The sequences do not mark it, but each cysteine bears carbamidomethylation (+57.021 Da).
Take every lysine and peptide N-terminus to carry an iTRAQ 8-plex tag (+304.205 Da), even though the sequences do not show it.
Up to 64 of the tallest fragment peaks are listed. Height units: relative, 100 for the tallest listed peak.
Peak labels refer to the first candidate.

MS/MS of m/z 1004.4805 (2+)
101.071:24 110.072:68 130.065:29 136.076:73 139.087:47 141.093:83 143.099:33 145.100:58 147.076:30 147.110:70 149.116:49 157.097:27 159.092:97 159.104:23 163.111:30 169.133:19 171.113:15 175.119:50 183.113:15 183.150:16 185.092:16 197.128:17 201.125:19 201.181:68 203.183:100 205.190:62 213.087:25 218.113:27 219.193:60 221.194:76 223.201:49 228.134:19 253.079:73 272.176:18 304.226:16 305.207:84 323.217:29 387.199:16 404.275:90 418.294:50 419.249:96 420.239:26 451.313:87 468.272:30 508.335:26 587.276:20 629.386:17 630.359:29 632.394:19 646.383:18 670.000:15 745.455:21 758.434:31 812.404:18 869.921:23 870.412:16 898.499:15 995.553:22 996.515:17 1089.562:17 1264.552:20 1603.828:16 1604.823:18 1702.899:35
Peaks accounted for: y1 +Q 147.076; y2 +A 218.113; b1 +N 419.249; b3 +PL 629.386; b4 +E 758.434; b8 1264.552; imm(Q) 101.071; imm(W) 159.092
What it could be:
  NPLECDCAVQWIAQ (confidence 60%)
Neutral mass: 2006.946 Da

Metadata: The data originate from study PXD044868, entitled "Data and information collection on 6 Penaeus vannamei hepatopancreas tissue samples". organism=Penaeus vannamei. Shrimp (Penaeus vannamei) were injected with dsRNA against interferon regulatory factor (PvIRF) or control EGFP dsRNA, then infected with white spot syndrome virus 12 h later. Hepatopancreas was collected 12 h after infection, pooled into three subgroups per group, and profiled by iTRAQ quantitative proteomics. The sample: material: hepatopancreas; treatment: white spot syndrome virus infection; time: 12 h post infection. The digest was prepared with trypsin. The spectra were recorded on Q Exactive HF.